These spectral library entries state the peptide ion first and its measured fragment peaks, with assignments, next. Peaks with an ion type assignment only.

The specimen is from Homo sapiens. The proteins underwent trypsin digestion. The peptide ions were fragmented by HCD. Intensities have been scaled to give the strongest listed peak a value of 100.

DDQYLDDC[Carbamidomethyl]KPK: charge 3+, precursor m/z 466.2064
129.1024: 100% = y1-18
136.0758: 81% = imm. Y
762.3443: 62% = y6
244.1657: 52% = y2
203.0663: 51% = a2
147.1128: 44% = y1
231.0611: 41% = b2
101.0714: 35% = imm. Q
575.2661: 33% = y9-17(2+)
381.6757: 32% = y6(2+)
438.2174: 32% = y7(2+)
647.3168: 31% = y5
532.2921: 30% = y4
130.0863: 25% = y1-17
266.6488: 23% = y4(2+)
875.4298: 23% = y7
519.7499: 17% = y8(2+)
359.1185: 13% = b3
574.7747: 13% = y9-18(2+)
391.0929: 9% = DDC[Carbamidomethyl] internal
Est. probability: 0.99

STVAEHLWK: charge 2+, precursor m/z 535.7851
129.1023: 100% = y1-18
84.0813: 91% = imm. K-17
189.0869: 72% = b2
783.4136: 66% = y6
86.0969: 66% = imm. L/I
147.1129: 62% = y1
161.0920: 62% = a2
270.1441: 45% = b3-18
130.0863: 44% = y1-17
882.4833: 40% = y7
110.0715: 33% = imm. H
441.7451: 33% = y7(2+)
333.1917: 32% = y2
171.0763: 27% = b2-18
159.0915: 27% = imm. W
173.1281: 25% = TV-28 internal
338.1450: 24% = AEH internal
451.2299: 24% = AEHL internal
84.0449: 19% = imm. E-18
446.2743: 17% = y3
712.3743: 17% = y5
102.0554: 16% = imm. E
583.3312: 16% = y4
201.1224: 14% = TV internal
392.2099: 12% = y6(2+)
171.1125: 11% = VA internal
251.1503: 11% = HL internal
380.1922: 11% = EHL internal
260.1601: 10% = a3
738.3765: 9% = b7
492.2697: 9% = y8(2+)
143.1179: 9% = VA-28 internal
288.1578: 9% = b3
267.1082: 7% = EH internal
101.1075: 7% = imm. K
223.1550: 7% = HL-28 internal
201.0877: 6% = AE internal
Est. probability: 0.99